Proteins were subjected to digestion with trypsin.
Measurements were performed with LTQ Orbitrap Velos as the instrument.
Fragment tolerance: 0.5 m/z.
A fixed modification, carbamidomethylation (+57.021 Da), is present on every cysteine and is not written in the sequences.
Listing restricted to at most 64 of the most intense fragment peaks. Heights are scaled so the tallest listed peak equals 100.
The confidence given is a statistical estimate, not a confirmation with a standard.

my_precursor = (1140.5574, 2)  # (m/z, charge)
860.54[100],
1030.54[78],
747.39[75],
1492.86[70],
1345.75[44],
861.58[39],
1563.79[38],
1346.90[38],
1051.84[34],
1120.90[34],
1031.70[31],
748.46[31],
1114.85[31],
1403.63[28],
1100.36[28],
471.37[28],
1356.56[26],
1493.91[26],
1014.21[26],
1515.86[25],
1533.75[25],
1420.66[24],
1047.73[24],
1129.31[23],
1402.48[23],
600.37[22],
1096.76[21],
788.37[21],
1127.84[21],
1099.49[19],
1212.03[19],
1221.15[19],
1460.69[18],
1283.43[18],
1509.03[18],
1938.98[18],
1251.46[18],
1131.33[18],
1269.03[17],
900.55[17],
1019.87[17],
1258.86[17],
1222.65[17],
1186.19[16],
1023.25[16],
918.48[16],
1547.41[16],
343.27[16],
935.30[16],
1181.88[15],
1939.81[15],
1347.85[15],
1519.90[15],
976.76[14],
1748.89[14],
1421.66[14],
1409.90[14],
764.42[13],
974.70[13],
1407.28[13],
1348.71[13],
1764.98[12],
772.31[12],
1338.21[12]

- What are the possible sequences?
  - SVEEASNAM[Oxidation]SLDGIIFEGAPVK (prob. 99%)

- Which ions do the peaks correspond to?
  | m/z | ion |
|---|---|
| 343.27 | y3+ |
| 471.37 | y5+ |
| 600.37 | y6+ |
| 747.39 | y7+ |
| 748.46 | y7+ iso1 |
| 788.37 | b8+ |
| 860.54 | y8+ |
| 861.58 | y8+ iso1 |
| 918.48 | b9-NH3+ or y18++ |
| 935.30 | b9+ |
| 1030.54 | y10+ |
| 1031.70 | y10+ iso1 |
| 1047.73 | y20++ |
| 1258.86 | y12+ |
| 1345.75 | y13+ |
| 1346.90 | y13+ iso1 |
| 1403.63 | b14-NH3+ |
| 1420.66 | b14+ |
| 1421.66 | b14+ iso1 |
| 1492.86 | y14+ |
| 1493.91 | y14+ iso1 |
| 1533.75 | b15+ |
| 1563.79 | y15+ |
| 1764.98 | y17+ |

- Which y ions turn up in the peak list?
  y3, y5, y6, y7, y8, y10, y12, y13, y14, y15, y17 and y20.